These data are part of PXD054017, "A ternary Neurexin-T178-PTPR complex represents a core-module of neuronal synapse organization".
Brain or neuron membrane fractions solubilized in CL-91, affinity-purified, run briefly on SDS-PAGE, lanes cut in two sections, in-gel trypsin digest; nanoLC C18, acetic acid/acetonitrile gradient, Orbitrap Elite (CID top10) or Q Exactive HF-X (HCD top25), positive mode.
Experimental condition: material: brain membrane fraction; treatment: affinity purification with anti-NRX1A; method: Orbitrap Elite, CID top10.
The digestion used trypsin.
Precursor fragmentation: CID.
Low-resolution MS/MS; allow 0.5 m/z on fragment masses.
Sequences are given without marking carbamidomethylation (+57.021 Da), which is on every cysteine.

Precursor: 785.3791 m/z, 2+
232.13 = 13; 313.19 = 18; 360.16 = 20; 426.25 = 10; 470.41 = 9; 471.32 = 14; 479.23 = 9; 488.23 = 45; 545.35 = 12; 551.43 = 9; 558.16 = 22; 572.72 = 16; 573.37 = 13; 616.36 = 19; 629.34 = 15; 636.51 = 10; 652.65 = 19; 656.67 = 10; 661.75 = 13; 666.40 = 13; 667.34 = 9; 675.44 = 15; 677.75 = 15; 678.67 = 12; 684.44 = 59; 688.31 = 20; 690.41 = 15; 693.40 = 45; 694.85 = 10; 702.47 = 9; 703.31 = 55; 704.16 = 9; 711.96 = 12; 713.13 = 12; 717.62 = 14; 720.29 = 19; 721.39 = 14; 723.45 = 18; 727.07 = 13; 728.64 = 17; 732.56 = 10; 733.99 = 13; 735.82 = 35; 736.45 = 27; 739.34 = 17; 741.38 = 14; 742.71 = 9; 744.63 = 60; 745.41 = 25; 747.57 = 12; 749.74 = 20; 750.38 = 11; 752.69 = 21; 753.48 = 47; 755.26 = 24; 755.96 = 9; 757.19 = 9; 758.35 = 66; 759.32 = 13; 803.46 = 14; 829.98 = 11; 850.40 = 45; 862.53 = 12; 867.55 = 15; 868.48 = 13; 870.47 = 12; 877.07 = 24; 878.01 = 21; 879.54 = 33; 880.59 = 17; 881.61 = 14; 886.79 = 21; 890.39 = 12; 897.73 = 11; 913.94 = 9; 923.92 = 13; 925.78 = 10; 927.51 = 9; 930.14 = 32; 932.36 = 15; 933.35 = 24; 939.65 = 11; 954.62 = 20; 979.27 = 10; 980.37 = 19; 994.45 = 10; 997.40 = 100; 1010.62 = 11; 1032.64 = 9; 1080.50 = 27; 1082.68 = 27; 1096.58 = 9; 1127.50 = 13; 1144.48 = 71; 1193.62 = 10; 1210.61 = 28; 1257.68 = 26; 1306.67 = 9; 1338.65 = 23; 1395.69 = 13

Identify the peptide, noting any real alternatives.
LAQLFM[Oxidation]M[Oxidation]SQQQGR, 99%

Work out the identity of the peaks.
232.13 -> y2 | 313.19 -> b3 | 360.16 -> y3 | 426.25 -> b4 | 488.23 -> y4 | 545.35 -> a5 | 572.72 -> y9²⁺ | 573.37 -> b5 | 616.36 -> y5 | 629.34 -> y10²⁺ | 684.44 -> y11-H2O²⁺ | 693.40 -> y11²⁺ | 702.47 -> b6-H2O | 703.31 -> y6 | 704.16 -> y6+i | 720.29 -> b6 | 850.40 -> y7 | 980.37 -> y8-NH3 | 997.40 -> y8 | 1127.50 -> y9-NH3 | 1144.48 -> y9 | 1210.61 -> b10 | 1257.68 -> y10 | 1338.65 -> b11 | 1395.69 -> b12

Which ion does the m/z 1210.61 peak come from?
The ion observed at m/z 1210.61 is b10. It represents the first 10 residues (LAQLFMMSQQ), charge 1+.

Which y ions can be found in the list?
y2, y3, y4, y5, y6, y7, y8, y9, y10 and y11.

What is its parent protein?
RIKEN cDNA D430041D05 gene (D430041D05Rik, A0A2R8VKG2, Mus musculus), residues 1338 to 1350; the same sequence is also encoded elsewhere (other genes: 3).

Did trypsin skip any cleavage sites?
No, none.